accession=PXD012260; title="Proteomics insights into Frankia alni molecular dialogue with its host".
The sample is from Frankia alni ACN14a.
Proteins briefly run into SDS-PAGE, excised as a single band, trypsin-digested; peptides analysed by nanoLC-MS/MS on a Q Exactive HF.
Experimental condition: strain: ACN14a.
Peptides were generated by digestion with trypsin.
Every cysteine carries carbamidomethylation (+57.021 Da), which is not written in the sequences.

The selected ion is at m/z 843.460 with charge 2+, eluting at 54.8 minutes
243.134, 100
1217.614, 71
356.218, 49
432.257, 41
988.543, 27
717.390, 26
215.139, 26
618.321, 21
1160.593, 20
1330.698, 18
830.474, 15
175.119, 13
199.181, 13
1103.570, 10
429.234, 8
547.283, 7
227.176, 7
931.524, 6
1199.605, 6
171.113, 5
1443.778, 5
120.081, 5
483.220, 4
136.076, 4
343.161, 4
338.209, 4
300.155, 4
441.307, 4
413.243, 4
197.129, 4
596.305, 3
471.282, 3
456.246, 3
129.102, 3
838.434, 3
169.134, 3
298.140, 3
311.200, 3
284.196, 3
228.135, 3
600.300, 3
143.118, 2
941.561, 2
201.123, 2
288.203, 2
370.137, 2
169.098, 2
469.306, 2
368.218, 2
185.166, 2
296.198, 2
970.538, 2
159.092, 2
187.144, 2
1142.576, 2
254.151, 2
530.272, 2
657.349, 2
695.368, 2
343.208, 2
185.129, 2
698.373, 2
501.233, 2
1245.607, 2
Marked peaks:
y1 +R	175.119
y2 +L	288.203
y4 +GS	432.257
y5 +D	547.283
y6 +A	618.321
y7 +V	717.390
y8 +I	830.474
y9 +T	931.524
y10 +G	988.543
y11 +D	1103.570
y12 +G	1160.593
y13 +G	1217.614
y14 +L	1330.698
y15 +L	1443.778
b2 +LE	243.134
b3 +L	356.218
b4 +L	469.306
b7 +GGD	698.373
y10-H2O	970.538
y12-H2O	1142.576
y13-H2O	1199.605
b3-H2O	338.209
b9-H2O	838.434
a2	215.139
a4	441.307
int LG-CO	143.118
int LG	171.113
int LL-CO	199.181
int SL	201.123
int LL	227.176
int LGG	228.135
int LLG	284.196
int LGGD	343.161
int ELLG	413.243
Rank 1: LELLGGDGTIVADGSLR
Reliability: firm, 99%
Mods: none
Backbone bonds with an ion: 14 of 16
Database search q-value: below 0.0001
Measured neutral mass: 1684.905 Da